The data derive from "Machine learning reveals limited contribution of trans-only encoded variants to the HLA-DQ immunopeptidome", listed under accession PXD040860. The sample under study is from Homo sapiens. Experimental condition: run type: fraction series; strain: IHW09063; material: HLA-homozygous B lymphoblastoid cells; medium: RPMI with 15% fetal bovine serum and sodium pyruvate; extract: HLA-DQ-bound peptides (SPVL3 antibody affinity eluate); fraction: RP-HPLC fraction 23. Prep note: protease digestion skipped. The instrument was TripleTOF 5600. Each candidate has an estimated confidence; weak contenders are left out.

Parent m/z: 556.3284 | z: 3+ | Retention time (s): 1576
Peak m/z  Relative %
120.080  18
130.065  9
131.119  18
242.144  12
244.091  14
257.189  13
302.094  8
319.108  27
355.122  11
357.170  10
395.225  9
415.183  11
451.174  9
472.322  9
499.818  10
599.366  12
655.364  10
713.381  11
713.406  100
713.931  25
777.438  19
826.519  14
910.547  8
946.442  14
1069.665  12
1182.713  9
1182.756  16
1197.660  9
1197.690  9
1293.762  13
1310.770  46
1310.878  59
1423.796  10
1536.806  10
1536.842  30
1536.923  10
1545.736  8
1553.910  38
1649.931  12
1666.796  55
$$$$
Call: LQDQLAARDALIARL, 99%
Precursor mass error: +6.5 ppm | Intensity explained: 44% | Bond coverage: 7 of 14 | Species: Homo sapiens | Order not fixed by the main ion series: A7-L11, I12-L15
Matched peaks: 713.41 = y13++; 1310.77 = y12+; 1553.91 = y14+; 1536.84 = y14-NH3+; 777.44 = y14++; 244.09 = int. QD; 1293.76 = y12-NH3+; 242.14 = b2+; 1069.67 = y10+; 357.17 = b3+; 499.82 = y9++; 1182.71 = y11+; 472.32 = y4+; 910.55 = y8-NH3+